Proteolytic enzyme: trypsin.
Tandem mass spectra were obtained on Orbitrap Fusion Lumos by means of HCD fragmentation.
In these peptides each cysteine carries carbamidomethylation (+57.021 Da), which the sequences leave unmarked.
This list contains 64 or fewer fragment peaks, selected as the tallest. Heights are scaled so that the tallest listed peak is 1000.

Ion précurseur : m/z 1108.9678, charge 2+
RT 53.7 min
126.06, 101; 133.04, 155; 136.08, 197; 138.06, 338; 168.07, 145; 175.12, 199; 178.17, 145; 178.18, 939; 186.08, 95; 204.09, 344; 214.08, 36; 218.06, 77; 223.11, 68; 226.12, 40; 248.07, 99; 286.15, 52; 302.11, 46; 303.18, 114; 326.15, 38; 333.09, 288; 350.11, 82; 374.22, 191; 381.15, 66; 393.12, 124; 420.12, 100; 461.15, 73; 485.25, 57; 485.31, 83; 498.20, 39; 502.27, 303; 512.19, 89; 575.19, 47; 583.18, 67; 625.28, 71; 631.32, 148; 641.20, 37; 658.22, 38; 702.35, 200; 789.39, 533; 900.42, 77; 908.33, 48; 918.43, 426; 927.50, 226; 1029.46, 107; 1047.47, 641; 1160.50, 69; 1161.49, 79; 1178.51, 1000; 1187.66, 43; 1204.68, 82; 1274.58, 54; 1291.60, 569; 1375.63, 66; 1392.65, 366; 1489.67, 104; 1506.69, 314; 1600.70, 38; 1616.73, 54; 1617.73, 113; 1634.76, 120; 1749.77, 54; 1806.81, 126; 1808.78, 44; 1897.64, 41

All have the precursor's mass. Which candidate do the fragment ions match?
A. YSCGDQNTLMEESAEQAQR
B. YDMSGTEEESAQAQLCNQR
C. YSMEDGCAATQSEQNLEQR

Candidate A. Matches among the b and y ions: 17 for A, 2 for B and 2 for C.

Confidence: 99%
Annotated peaks: y1+ = 175.12; y2+ = 303.18; y3+ = 374.22; y4+ = 502.27; y5+ = 631.32; y6+ = 702.35; y7+ = 789.39; y8+ = 918.43; y9+ = 1047.47; y10+ = 1178.51; y11+ = 1291.60; y12+ = 1392.65; y13+ = 1506.69; y14+ = 1634.76; y15+ = 1749.77; y16+ = 1806.81; b5+ = 583.18; y2-NH3+ = 286.15; y4-NH3+ = 485.25; y8-H2O+ = 900.42; y9-H2O+ = 1029.46; y10-H2O+ = 1160.50; y10-NH3+ = 1161.49; y11-NH3+ = 1274.58; y13-NH3+ = 1489.67; y14-H2O+ = 1616.73; y14-NH3+ = 1617.73; b3-H2O+ = 393.12; b8-H2O+ = 908.33; a2+ = 223.11; internal-CG = 218.06; internal-SC = 248.07; internal-CGD = 333.09; internal-SCGD = 420.12; internal-CGDQ = 461.15; Imm-C(cam) = 133.04; Imm-Y = 136.08